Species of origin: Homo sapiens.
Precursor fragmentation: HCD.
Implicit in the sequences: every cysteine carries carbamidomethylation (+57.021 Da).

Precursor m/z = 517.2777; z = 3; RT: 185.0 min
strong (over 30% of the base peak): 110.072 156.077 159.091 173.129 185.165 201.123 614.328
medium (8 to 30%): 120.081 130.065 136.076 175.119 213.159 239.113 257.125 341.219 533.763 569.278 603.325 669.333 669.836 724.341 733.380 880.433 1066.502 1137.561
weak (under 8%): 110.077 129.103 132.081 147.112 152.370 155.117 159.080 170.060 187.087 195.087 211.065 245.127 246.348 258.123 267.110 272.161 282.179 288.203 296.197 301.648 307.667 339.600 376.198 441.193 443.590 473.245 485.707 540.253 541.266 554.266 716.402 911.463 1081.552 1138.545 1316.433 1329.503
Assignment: VLSLAWEHPFLTH
P(correct): 0.99
Other contenders: none in contention
Modified residues: none
Molecular formula: C75H108N18O18
Monoisotopic mass: 1548.8089 Da
Precursor mass error: +1.5 ppm
Bond coverage: 8 of 12
Source protein: Protein kinase C theta type (PRKCQ, Q04759)
Protein positions: 431-443
Species: Homo sapiens
Neutral mass: 1548.811 Da
Residues the ladder does not order: V1-L2, S3-L4, P9-L11
Ion assignments:
- immonium H, 110.07
- immonium F, 120.08
- y1+, 156.08
- immonium W, 159.09
- int(LS-CO), 173.13
- a2+, 185.17
- int(LS), 201.12
- b2+, 213.16
- y2-H2O+, 239.11
- int(PF), 245.13
- y2+, 257.13
- int(AW), 258.12
- int(EH), 267.11
- int(SLA), 272.16
- b3-H2O+, 282.18
- y5++, 307.67
- y6++, 376.20
- y8++, 533.76
- y9++, 569.28
- y5+, 614.33
- y11++, 669.33
- y11++ 13C, 669.84
- y6-H2O+, 733.38
- y7+, 880.43
- y8+, 1066.50
- y9+, 1137.56